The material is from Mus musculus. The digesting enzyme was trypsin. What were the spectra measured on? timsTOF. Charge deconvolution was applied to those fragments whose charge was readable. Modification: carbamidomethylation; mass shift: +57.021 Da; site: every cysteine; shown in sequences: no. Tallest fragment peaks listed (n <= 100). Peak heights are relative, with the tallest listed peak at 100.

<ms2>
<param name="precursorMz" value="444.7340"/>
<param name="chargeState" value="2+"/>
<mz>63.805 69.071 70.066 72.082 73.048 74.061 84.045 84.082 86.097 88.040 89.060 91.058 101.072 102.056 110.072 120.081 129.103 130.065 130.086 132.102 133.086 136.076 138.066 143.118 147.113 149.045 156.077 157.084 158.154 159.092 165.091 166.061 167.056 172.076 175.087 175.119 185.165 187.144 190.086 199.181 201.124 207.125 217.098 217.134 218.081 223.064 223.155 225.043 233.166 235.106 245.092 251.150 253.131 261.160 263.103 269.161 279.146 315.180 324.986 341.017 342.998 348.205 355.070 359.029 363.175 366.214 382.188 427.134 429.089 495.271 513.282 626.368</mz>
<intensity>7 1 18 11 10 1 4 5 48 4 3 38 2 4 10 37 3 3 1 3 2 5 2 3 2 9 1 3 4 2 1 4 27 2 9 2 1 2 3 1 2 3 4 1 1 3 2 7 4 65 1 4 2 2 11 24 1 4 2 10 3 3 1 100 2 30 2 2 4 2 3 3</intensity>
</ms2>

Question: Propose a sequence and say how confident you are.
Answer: DFLFPHL - 98%

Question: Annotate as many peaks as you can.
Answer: 132.102 -> y1 +L | 269.161 -> y2 +H | 366.214 -> y3 +P | 513.282 -> y4 +F | 626.368 -> y5 +L | 263.103 -> b2 +DF | 251.150 -> y2-18 | 348.205 -> y3-18 | 495.271 -> y4-18 | 245.092 -> b2-18 | 88.040 -> a1 | 235.106 -> a2 | 233.166 -> int(FL-28) | 261.160 -> int(FL) | 382.188 -> int(FPH) | 70.066 -> P immonium | 86.097 -> L/I immonium | 110.072 -> H immonium | 120.081 -> F immonium

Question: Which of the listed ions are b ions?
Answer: b2.

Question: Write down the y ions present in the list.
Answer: y1, y2, y3, y4 and y5.